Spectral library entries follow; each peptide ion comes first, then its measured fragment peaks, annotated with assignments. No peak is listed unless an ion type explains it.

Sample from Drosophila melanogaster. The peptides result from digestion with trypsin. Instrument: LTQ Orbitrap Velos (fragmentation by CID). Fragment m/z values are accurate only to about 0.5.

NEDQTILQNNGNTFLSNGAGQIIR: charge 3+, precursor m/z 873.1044
487.30   0.098 "b4"
586.39   0.202 "y5"
701.42   0.175 "b6"
702.41   0.101 "b6+i"
714.47   0.184 "y7"
715.65   0.111 "y7+i"
724.54   0.188 "y14(2+)"
781.71   0.122 "y15(2+)"
814.46   0.149 "b7"
828.66   0.247 "y8"
829.63   0.334 "y16-H2O(2+)"
838.55   0.498 "y16(2+)"
902.62   0.283 "y17(2+)"
915.61   0.334 "y9"
916.62   0.232 "y9+i"
959.33   1.000 "y18(2+)"
1015.81   0.107 "y19(2+)"
1028.61   0.093 "y10"
1066.26   0.131 "y20(2+)"
1109.27   0.103 "b21(2+)"
Confidence: confident, 99%

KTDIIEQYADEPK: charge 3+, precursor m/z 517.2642
458.36   0.403 "b4"
488.40   0.987 "y4"
489.40   0.349 "y4+i"
490.45   1.000 "y8(2+)"
559.17   0.834 "y5"
571.37   0.530 "b5"
722.27   0.518 "y6"
Confidence: probable, 90%